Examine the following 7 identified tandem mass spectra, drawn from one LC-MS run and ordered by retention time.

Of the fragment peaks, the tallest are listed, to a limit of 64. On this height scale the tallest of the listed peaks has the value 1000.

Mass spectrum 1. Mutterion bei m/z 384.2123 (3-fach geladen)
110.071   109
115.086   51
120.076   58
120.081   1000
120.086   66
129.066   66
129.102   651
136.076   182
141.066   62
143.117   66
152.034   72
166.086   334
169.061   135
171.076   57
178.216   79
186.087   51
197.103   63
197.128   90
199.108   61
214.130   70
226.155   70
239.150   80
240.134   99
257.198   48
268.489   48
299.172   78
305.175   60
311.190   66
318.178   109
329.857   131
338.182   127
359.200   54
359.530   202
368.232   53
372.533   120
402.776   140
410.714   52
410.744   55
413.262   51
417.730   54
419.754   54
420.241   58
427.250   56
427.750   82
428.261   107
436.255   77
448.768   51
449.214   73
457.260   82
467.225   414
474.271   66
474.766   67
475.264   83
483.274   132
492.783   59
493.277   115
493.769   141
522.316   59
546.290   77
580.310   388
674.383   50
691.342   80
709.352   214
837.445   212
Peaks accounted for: y2 +RY at 338.182, y3 +E at 467.225, y4 +L at 580.310, y5 +E at 709.352, y6 +K at 837.445, y7(2+) +K at 483.274, b2 +GQ at 186.087, y3-H2O at 449.214, y5-H2O at 691.342, y6-NH3(2+) at 410.714, y7-H2O(2+) at 474.271, y7-NH3(2+) at 474.766, b2-NH3 at 169.061, immonium Y at 136.076
Candidate peptides:
1. GQKKELERY	firm

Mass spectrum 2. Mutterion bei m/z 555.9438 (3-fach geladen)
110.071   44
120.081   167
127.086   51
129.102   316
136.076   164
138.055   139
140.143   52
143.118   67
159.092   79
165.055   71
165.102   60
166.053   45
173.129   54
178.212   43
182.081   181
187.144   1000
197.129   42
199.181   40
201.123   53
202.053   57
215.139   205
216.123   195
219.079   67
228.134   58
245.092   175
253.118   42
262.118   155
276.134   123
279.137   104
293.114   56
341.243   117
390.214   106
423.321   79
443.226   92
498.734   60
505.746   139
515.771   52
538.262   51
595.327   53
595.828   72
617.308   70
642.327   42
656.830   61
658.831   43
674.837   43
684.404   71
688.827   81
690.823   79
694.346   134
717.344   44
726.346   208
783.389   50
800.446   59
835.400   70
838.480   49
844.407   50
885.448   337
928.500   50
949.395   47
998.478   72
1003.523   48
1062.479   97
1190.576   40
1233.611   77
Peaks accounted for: y2 +WG at 262.118, y3 +K at 390.214, y8 at 1003.523, y10 +TE at 1233.611, y10(2+) at 617.308, y11(2+) +M(ox) at 690.823, y12(2+) +A at 726.346, b2 +TL at 215.139, y11-CH4SO(2+) at 658.831, y12-H2O(2+) at 717.344, b2-H2O at 197.129, b12-NH3(2+) at 694.346, a2 at 187.144, immonium W at 159.092
Candidate peptides:
1. TLAM(ox)TEEEKNIKWG	good

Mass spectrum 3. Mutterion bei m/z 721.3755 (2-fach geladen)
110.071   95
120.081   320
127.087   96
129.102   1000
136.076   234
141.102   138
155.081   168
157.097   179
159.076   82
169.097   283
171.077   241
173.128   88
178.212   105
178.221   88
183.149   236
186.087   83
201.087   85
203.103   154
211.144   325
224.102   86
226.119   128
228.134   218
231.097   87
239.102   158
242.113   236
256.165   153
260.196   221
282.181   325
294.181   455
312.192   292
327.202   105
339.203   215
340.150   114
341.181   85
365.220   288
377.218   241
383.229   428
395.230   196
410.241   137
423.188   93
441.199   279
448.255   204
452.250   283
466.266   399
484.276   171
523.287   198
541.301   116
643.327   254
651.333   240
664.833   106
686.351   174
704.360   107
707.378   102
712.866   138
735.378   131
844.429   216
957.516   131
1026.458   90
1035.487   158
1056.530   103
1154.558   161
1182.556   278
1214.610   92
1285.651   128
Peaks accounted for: y2 +KL at 260.196, y6 at 707.378, y7 +H at 844.429, y8 +L at 957.516, y10 +EQ at 1214.610, y11 +A at 1285.651, y11(2+) at 643.327, b2 +GV at 157.097, b3 +A at 228.134, b7 at 735.378, b10 +NEG at 1035.487, b11 +F at 1182.556, a2 at 129.102, a11 at 1154.558, prec-NH3(2+) at 712.866, immonium H at 110.071, immonium F at 120.081
Candidate peptides:
1. GVAEQLHNEGFKL	firm

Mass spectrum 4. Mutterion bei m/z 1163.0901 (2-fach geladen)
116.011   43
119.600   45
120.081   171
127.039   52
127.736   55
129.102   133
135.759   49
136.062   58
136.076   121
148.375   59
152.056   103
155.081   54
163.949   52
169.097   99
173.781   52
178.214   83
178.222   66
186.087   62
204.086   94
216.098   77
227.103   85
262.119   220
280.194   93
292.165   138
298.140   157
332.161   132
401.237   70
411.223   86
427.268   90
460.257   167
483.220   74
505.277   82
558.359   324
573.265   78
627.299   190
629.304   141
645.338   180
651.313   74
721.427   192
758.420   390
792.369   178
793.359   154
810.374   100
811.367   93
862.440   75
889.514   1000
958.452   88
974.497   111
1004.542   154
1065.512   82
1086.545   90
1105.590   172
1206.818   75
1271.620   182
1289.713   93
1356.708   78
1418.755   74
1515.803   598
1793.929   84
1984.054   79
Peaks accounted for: y5 at 558.359, y6 +Y at 721.427, y8 +PA at 889.514, y9 +D at 1004.542, y10 +T at 1105.590, y12 +AI at 1289.713, y13 +E at 1418.755, y14 +P at 1515.803, b2 +FN at 262.119, b8 at 810.374, b6-NH3 at 573.265, b7-H2O at 629.304, b8-H2O at 792.369, b8-NH3 at 793.359, internal PA at 169.097, internal GQ at 186.087, internal NT at 216.098, internal PE at 227.103, internal YK at 292.165, internal PEA at 298.140, internal PAY at 332.161, internal PEAI at 411.223, internal KGQI at 427.268, internal PAYK at 460.257, internal PEAITD at 627.299, internal PAYKGQ at 645.338, immonium F at 120.081, immonium Y at 136.076
Candidate peptides:
1. FNTGLGGYPEAITDPAYKGQIL	good

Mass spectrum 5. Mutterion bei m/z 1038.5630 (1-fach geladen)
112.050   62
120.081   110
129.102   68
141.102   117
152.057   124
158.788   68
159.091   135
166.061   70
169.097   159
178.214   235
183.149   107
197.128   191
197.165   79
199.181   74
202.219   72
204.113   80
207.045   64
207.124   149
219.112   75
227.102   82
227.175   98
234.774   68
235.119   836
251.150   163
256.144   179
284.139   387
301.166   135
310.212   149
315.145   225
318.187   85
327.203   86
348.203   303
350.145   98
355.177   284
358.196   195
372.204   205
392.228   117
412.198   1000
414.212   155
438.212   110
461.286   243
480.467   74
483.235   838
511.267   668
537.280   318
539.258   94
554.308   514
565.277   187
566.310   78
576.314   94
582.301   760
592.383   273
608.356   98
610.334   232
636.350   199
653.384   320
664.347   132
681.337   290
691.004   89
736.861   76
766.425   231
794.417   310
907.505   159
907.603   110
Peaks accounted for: y3 +PEL at 358.196, b2 +AP at 169.097, b3 +W at 355.177, b4 +Q at 483.235, b5 +V at 582.301, b5-NH3 at 565.277, b6-NH3 at 664.347, a2 at 141.102, a5 at 554.308, internal QVV at 327.203, internal PWQ at 412.198, internal WQV at 414.212, internal PWQV at 511.267, internal PWQVV at 610.334, immonium W at 159.091
Candidate peptides:
1. APWQVVPEL	firm

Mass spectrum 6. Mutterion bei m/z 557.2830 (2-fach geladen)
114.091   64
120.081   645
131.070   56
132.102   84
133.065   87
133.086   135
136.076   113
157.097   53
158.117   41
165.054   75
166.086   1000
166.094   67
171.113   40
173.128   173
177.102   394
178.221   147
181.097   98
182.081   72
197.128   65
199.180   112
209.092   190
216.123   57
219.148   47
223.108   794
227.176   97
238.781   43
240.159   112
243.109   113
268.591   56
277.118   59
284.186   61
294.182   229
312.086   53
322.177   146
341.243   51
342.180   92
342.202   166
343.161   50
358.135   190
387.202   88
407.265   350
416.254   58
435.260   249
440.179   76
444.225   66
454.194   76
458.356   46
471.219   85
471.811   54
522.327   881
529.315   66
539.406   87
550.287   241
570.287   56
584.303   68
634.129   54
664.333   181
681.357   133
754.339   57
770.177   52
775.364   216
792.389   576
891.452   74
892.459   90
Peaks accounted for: y1 +F at 166.086, y2 +G at 223.108, b2 +(pyro)-QP at 209.092, b3 +L at 322.177, b4 +L at 435.260, b5 +D at 550.287, b6 +N at 664.333, b7 +Q at 792.389, b8 +V at 891.452, b7-NH3 at 775.364, a2 at 181.097, a3 at 294.182, a4 at 407.265, internal VG at 157.097, internal LL-CO at 199.180, internal LL at 227.176, internal NQ at 243.109, internal NQV at 342.180, internal LLD at 342.202, internal LDN at 343.161, internal DNQ at 358.135, internal LDNQ at 471.219, internal PLLDNQ at 681.357, immonium F at 120.081
Candidate peptides:
1. (pyro)-QPLLDNQVGF	firm

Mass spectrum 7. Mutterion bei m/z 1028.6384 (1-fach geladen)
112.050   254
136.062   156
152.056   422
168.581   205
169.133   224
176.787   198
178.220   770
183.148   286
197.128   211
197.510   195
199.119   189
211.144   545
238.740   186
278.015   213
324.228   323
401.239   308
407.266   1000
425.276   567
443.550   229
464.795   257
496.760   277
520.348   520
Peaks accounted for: b2 +LP at 211.144, b4 +VP at 407.266, b5 +L at 520.348, a2 at 183.148, internal PLL at 324.228, internal PLLT at 425.276
Candidate peptides:
1. LPVPLLTIY	good

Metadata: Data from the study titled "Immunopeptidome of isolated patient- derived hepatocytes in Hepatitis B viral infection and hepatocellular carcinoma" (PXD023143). The sample material stems from Homo sapiens. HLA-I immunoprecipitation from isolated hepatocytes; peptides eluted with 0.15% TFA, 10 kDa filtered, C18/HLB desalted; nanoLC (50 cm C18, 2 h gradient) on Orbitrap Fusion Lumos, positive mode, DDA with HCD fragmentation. Measurement was carried out with no protease digestion. The measurements used Orbitrap Fusion Lumos as the mass spectrometer and HCD for fragmentation.